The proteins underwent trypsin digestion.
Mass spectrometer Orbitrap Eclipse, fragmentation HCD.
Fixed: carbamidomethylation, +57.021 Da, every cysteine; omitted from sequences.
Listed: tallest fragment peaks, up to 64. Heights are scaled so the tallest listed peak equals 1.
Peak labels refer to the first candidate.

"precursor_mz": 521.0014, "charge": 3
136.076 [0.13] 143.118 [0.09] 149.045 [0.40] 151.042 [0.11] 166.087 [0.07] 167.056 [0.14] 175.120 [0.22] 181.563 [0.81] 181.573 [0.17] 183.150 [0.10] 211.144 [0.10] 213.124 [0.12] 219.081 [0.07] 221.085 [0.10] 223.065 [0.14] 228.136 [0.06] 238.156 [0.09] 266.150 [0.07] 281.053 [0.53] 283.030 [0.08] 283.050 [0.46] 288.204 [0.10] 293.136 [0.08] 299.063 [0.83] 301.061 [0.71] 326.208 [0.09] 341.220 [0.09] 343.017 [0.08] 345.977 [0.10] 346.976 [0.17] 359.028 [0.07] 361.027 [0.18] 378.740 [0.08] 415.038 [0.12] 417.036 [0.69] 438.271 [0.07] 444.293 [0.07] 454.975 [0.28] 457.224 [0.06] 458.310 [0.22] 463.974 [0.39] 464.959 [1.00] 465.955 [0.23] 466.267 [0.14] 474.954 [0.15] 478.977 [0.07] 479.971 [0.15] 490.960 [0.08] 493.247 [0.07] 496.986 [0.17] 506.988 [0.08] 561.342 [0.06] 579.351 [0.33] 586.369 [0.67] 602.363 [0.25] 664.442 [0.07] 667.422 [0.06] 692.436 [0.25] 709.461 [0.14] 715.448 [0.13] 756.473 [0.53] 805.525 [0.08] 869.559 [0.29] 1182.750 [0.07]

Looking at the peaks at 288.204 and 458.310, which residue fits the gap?
The gap comes to 170.106. The residue that fits is lysine (K) with acetylation, residue mass 170.106.

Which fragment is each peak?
{"y4": 586.37, "y5": 756.47, "b6": 579.35, "y6": 869.56, "b7": 692.44, "y1": 175.12, "y3": 458.31, "b5": 466.27, "y12-H2O++": 715.45, "b2": 211.14, "y2": 288.20, "a2": 183.15, "imm. K(ac)": 143.12, "y5++": 378.74, "b8": 805.53, "a5": 438.27, "a7": 664.44, "y9": 1182.75, "int. PPA": 266.15, "b6-H2O": 561.34}

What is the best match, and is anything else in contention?
IPPASLLLK[+42.0106]QK[+42.0106]IR
Conf.: high, 90%

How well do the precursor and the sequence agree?
Calculation gives m/z 520.9994, hence an error of +3.9 ppm.

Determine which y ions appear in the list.
y1, y2, y3, y4, y5, y6 and y9.

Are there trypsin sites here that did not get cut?
The peptide contains none.